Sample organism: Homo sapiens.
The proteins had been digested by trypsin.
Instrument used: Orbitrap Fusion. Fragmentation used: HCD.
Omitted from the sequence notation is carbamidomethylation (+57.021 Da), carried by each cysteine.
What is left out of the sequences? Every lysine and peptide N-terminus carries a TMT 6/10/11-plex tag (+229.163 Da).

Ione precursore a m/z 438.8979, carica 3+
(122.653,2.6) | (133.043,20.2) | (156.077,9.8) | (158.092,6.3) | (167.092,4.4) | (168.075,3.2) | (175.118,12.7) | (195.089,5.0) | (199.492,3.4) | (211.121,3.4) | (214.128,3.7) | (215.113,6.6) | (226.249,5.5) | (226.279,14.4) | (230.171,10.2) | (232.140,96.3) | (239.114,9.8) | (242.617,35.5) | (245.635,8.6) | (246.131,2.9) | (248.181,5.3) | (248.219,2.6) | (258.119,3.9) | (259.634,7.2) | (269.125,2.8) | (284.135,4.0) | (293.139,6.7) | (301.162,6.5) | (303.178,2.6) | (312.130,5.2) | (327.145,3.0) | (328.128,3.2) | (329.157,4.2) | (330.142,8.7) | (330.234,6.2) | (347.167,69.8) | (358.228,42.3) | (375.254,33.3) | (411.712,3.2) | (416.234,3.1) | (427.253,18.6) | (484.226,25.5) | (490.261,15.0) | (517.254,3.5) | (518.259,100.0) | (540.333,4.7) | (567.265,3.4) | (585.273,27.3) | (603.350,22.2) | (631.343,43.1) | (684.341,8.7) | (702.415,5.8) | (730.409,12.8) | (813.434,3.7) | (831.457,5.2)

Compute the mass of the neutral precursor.
In daltons, 1313.672, from (m/z − 1.00728) × 3.

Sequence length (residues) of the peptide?
9 residues in total.

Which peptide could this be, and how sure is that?
QCLVTHN(+0.98)GR - 0.99

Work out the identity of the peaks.
Imm-C(cam) = 133.043 | y1-NH3 = 158.092 | y1 = 175.118 | internal TH-CO = 211.121 | y2-H2O = 214.128 | y2-NH3 = 215.113 | intact tag = 230.171 | y2 = 232.140 | internal TH = 239.114 | y4++ = 242.617 | y5-H2O++ = 284.135 | y5++ = 293.139 | y3-H2O = 329.157 | y3-NH3 = 330.142 | a1 = 330.234 | y3 = 347.167 | b1 = 358.228 | y4 = 484.226 | a2 = 490.261 | b2 = 518.259 | y5-H2O = 567.265 | y5 = 585.273 | a3 = 603.350 | b3 = 631.343 | y6 = 684.341 | a4 = 702.415 | b4 = 730.409 | b5 = 831.457

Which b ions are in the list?
b1, b2, b3, b4 and b5.

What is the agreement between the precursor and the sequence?
Against the calculated m/z of 438.8977, the error is +0.4 ppm.

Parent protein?
H(+)/Cl(-) exchange transporter 3 (CLCN3, P51790), residues 782 to 790; it is shared, with other genes numbering 1.

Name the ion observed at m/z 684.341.
The annotation at m/z 684.341 is y6, which stands for the last 6 residues (VTHNGR), charge 1+.